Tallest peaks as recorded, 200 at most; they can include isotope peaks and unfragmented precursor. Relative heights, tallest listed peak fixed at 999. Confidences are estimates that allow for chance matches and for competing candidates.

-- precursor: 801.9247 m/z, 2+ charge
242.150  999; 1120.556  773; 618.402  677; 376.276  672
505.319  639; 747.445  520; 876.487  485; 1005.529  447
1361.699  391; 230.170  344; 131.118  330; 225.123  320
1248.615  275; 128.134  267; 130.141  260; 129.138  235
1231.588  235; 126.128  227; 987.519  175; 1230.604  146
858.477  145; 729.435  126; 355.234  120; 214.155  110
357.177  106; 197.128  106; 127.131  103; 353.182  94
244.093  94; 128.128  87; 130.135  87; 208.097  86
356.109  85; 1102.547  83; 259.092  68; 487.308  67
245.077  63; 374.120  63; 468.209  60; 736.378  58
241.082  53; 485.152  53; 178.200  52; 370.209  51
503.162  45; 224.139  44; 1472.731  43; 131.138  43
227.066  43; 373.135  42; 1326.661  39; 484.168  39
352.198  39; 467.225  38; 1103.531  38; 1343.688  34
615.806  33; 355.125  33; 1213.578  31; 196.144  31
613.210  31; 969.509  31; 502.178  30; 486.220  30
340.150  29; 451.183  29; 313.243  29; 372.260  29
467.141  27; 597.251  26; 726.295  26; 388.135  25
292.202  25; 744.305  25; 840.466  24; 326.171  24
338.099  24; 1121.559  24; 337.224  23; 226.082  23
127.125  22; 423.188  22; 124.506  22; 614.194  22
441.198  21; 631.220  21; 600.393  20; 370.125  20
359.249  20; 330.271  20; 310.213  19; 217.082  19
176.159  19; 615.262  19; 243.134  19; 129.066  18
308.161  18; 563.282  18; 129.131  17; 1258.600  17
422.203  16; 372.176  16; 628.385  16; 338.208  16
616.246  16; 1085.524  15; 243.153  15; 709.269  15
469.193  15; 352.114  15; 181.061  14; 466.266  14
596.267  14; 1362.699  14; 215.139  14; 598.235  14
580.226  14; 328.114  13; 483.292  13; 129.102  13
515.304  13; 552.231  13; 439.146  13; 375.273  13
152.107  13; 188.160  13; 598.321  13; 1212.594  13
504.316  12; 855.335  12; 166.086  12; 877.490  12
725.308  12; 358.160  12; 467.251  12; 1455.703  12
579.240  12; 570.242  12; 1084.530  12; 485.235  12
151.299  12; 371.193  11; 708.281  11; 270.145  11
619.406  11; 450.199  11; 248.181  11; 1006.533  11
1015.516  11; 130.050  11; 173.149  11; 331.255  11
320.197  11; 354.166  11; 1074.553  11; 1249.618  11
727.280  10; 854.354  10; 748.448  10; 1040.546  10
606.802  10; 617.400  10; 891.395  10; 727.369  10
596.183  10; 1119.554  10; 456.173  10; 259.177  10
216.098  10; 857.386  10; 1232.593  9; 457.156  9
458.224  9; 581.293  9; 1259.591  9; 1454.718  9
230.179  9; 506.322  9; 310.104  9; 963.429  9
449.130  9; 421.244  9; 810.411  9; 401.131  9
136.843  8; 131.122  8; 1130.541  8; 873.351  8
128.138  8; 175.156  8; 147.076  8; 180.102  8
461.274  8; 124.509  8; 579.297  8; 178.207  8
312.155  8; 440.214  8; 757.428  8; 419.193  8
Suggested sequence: IQLQDEEELEK[TMT6plex]
Reliability: very high
Molecular formula: C66[13C]4H116N15[15N]O26 | Bonds covered: 9 of 10 | Source protein: Cytochrome P450 4A12A (Cyp4a12a, Q91WL5) | Location: 270-280 | Protein's organism: Mus musculus | Measured neutral mass: 1601.835 Da
Fragment assignments: 126.128 = reporter, 127.125 = reporter, 127.131 = reporter, 128.128 = reporter, 128.134 = reporter, 128.138 = reporter, 129.131 = reporter, 129.138 = reporter, 130.135 = reporter, 130.141 = reporter, 131.138 = reporter, 214.155 = a2+, 215.139 = EL-CO internal, 216.098 = QD-CO internal, 217.082 = DE-CO internal, 224.139 = b2-H2O+, 225.123 = b2-NH3+, 227.066 = DE-H2O internal, 230.170 = cleaved tag, 241.082 = EE-H2O internal, 242.150 = b2+, 243.134 = EL internal, 243.153 = b2+ isotope, 244.093 = QD internal, 245.077 = DE internal, 259.092 = EE internal, 337.224 = b3-H2O+, 338.208 = b3-NH3+, 354.166 = EEL-H2O internal, 355.125 = QDE-H2O internal, 355.234 = b3+, 356.109 = DEE-H2O internal, 357.177 = LQD internal, 359.249 = y1-NH3+, 370.125 = EEE-H2O internal, 370.209 = QLQ internal, 372.176 = EEL internal, 373.135 = QDE internal, 374.120 = DEE internal, 376.276 = y1+, 388.135 = EEE internal, 466.266 = b4-NH3+, 483.292 = b4+, 485.235 = QLQD internal, 486.220 = LQDE internal, 487.308 = y2-H2O+, 502.178 = QDEE internal, 503.162 = DEEE internal, 505.319 = y2+, 506.322 = y2+ isotope, 581.293 = b5-NH3+, 598.321 = b5+, 600.393 = y3-H2O+, 615.806 = y8-H2O++, 618.402 = y3+, 619.406 = y3+ isotope, 727.369 = b6+, 729.435 = y4-H2O+, 736.378 = y10-H2O++, 747.445 = y4+, 748.448 = y4+ isotope, 858.477 = y5-H2O+, 876.487 = y5+, 877.490 = y5+ isotope, 987.519 = y6-H2O+, 1005.529 = y6+, 1006.533 = y6+ isotope, 1102.547 = y7-H2O+, 1103.531 = y7-NH3+, 1120.556 = y7+, 1121.559 = y7+ isotope, 1230.604 = y8-H2O+, 1231.588 = y8-NH3+, 1232.593 = y8-NH3+ isotope, 1248.615 = y8+, 1249.618 = y8+ isotope, 1343.688 = y9-H2O+, 1361.699 = y9+, 1362.699 = y9+ isotope, 1472.731 = y10-NH3+

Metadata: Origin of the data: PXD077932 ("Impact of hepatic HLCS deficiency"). Sample species: Mus musculus. Recorded for this sample: run type: fraction series; material: liver; genotype: Hlcs floxed; time: 24 h fasted; tmt mix: eGFP-injected control and iCre-injected Hlcs liver knockout; fraction: 15. Digestion protease: trypsin. Acquired on Orbitrap Fusion Lumos with HCD.